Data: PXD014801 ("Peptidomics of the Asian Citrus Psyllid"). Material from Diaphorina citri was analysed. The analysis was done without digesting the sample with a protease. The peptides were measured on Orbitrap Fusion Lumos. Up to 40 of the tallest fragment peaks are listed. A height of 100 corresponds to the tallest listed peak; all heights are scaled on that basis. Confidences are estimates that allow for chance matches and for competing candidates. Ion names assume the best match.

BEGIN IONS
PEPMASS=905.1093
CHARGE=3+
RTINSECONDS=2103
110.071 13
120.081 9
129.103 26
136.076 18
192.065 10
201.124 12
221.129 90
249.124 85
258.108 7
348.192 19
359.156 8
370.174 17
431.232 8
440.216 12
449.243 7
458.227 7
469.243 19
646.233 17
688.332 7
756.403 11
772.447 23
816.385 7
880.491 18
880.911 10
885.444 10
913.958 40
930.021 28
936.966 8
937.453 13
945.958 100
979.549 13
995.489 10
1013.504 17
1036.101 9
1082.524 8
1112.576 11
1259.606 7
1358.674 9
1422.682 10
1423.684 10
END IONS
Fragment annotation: y6 (756.403), y7 (885.444), y8 (1013.504), y9 (1112.576), y10 (1259.606), y11 (1422.682), y16++ (945.958), y17++ (995.489), y19++ (1082.524), b2 (249.124), b3 (348.192), b4 (449.243), y11-CH4SO (1358.674), y16-CH4SO++ (913.958), y16-NH3++ (937.453), b4-H2O (431.232), a2 (221.129), internal VT (201.124), internal QE (258.108), internal QET (359.156), internal PGSQ (370.174), internal VQET (458.227), internal PGSQV (469.243), immonium H (110.071), immonium F (120.081), immonium Y (136.076), y11 isotope (1423.684)
Match: TFVTTSSVPGSQVYM(+15.99)VQETRTHEI
Confidence: very high, 99%
Modified residues: oxidation on M15; Formula: C117H185N31O41S; Calculated monoisotopic mass: 2712.3065 Da; Share of listed intensity explained: 76%; Bond coverage: 12 of 23; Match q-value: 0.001; Protein: Paramyosin, long form (LOC103508718, A0A3Q0IRX6); Protein positions: 1326-1349; Organism: Diaphorina citri; Observed mass: 2712.306 Da; Order not fixed by the main ion series: T1-F2, P9-V13, T19-I24